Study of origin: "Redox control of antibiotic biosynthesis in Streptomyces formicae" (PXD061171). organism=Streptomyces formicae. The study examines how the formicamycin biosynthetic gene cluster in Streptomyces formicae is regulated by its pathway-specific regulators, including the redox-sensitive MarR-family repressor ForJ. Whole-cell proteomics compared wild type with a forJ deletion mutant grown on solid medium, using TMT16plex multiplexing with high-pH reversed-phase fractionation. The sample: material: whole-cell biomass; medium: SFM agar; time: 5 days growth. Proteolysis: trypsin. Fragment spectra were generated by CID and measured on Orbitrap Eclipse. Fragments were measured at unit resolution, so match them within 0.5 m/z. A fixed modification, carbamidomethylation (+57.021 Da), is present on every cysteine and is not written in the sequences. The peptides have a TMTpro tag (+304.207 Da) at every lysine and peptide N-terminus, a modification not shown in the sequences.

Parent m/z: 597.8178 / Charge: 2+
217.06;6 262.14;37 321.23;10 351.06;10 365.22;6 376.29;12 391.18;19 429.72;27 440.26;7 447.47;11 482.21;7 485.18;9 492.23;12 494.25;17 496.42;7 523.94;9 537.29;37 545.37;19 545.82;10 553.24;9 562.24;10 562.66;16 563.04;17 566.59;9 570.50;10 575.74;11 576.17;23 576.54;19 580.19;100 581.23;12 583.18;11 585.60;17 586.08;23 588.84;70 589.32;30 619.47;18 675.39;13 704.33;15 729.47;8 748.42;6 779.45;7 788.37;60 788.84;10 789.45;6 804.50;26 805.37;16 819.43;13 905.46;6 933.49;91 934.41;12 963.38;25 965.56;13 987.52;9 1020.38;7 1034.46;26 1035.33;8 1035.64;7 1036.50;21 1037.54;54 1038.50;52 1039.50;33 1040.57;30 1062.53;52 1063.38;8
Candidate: AAEVEESR
Confidence in the match: high, 99%
Mods: only the fixed ones | Chemical formula: C43[13C]7H84N12[15N]2O19 | Calculated mass: 1193.6213 Da | Mass error: -0.2 ppm | Share of listed intensity explained: 29% | Bond coverage: 7 of 7 | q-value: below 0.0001 | Protein: Transcriptional regulator, TrmB family / Transcriptional regulator, LuxR family (KY5_7928c, A0A291QN54) | Residues: 105-112 | Species: Streptomyces formicae | Precursor neutral mass: 1193.621 Da | Residues whose order the peaks leave open: none
Peak annotations:
262.14 y2
376.29 b1
391.18 y3
447.47 b2
576.17 b3
588.84 precursor-18(2+)
619.47 y5
675.39 b4
748.42 y6
804.50 b5
805.37 b5 iso1
819.43 y7
905.46 a6
933.49 b6
934.41 b6 iso1
1020.38 b7